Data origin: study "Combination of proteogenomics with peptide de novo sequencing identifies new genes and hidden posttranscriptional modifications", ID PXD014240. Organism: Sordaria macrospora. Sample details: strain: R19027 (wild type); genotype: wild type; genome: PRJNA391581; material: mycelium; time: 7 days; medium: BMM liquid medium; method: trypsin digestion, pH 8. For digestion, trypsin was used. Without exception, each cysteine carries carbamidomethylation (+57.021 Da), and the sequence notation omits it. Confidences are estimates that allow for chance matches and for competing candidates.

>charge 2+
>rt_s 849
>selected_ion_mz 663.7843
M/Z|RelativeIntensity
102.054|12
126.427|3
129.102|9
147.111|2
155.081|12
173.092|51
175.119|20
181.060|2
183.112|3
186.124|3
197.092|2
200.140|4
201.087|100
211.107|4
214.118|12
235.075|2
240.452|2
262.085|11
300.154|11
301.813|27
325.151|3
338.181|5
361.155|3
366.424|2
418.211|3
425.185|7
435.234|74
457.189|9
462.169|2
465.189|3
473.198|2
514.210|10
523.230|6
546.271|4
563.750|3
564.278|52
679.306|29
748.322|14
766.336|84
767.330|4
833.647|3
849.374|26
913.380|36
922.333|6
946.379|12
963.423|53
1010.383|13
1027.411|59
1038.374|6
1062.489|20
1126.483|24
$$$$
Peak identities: 102.054 is imm. E, 173.092 is a2, 175.119 is y1, 186.124 is int. VN-CO, 201.087 is b2, 214.118 is int. VN, 235.075 is int. M[Oxidation]S, 262.085 is int. NM[Oxidation], 300.154 is b3, 338.181 is y2, 361.155 is int. VNM[Oxidation], 418.211 is y3-NH3, 435.234 is y3, 457.189 is y7²⁺, 514.210 is y8²⁺, 546.271 is y4-H2O, 563.750 is y9²⁺, 564.278 is y4, 679.306 is y5, 748.322 is y6-H2O, 766.336 is y6, 849.374 is y7-CH4SO, 913.380 is y7, 1010.383 is y8-NH3, 1027.411 is y8, 1062.489 is y9-CH4SO, 1126.483 is y9
Candidate sequences: {"AEVNM[Oxidation]SDEPYR": "very high"}
Modifications: oxidation on M5 | Formula: C54H83N15O22S | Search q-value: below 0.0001 | From protein: Uncharacterized protein (SMACR_00871, A0A8S9A7H8) | Protein's organism: Sordaria macrospora | Order taken from the database: A1-E2